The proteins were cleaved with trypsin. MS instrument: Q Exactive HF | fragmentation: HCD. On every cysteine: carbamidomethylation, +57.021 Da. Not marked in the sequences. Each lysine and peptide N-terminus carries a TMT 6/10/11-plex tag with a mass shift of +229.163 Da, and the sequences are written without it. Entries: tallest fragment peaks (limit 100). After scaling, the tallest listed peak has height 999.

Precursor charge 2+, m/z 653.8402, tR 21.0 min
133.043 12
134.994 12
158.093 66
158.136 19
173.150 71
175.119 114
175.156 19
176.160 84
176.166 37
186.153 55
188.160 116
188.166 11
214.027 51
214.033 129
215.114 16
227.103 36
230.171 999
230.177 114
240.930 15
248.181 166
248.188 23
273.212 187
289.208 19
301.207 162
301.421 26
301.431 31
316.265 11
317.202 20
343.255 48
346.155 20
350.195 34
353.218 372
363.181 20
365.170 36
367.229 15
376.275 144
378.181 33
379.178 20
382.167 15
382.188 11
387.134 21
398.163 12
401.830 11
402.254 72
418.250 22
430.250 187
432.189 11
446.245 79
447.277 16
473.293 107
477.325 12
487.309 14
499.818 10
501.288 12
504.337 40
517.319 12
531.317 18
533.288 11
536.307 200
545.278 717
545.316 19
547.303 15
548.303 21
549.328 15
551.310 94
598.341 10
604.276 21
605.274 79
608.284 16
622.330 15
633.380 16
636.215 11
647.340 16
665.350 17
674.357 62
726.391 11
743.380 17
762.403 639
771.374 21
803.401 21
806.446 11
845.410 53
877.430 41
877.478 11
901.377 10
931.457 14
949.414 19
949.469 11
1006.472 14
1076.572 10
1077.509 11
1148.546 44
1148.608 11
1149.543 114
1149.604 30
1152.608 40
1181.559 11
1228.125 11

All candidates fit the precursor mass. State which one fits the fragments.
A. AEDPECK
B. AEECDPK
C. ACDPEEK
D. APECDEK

Which one? A, AEDPECK.

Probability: 0.99
Assignments: immonium C(cam) (133.043), tag ion (230.171), a1 (273.212), b1 (301.207), y1 (376.275), int(PEC) (387.134), a2 (402.254), b2 (430.250), y2 (536.307), b3 (545.278), y3-H2O (647.340), y3 (665.350), a5 (743.380), y4 (762.403), b5 (771.374), y5 (877.430), y6 (1006.472)